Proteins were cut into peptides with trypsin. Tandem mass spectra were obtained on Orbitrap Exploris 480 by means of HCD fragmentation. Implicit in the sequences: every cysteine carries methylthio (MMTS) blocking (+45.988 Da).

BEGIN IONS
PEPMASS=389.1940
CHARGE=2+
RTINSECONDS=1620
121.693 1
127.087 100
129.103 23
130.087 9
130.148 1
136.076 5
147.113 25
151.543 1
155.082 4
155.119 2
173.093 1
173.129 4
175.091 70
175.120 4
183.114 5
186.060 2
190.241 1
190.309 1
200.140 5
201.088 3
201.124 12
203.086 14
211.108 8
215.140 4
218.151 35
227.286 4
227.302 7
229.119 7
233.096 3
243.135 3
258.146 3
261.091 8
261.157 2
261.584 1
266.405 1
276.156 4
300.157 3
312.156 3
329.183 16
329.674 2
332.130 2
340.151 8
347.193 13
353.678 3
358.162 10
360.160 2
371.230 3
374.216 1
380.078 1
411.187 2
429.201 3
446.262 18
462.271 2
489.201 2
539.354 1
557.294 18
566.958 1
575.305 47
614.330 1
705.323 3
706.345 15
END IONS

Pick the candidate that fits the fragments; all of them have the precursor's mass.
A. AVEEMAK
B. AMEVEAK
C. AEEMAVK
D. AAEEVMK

AMEVEAK, candidate B.

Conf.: high
Explained peaks:
| m/z | ion |
|---|---|
| 129.103 | y1-H2O |
| 130.087 | y1-NH3 |
| 147.113 | y1 |
| 173.093 | internal EA-CO |
| 175.091 | a2 |
| 200.140 | y2-H2O |
| 201.088 | internal EA |
| 201.124 | y2-NH3 |
| 203.086 | b2 |
| 211.108 | internal EV-H2O |
| 218.151 | y2 |
| 229.119 | internal EV |
| 233.096 | internal ME-CO |
| 261.091 | internal ME |
| 300.157 | internal VEA |
| 329.183 | y3-H2O |
| 332.130 | b3 |
| 340.151 | internal EVE-H2O |
| 347.193 | y3 |
| 353.678 | y6 2+ |
| 358.162 | internal EVE |
| 360.160 | internal MEV |
| 429.201 | internal EVEA |
| 446.262 | y4 |
| 489.201 | internal MEVE |
| 557.294 | y5-H2O |
| 575.305 | y5 |
| 706.345 | y6 |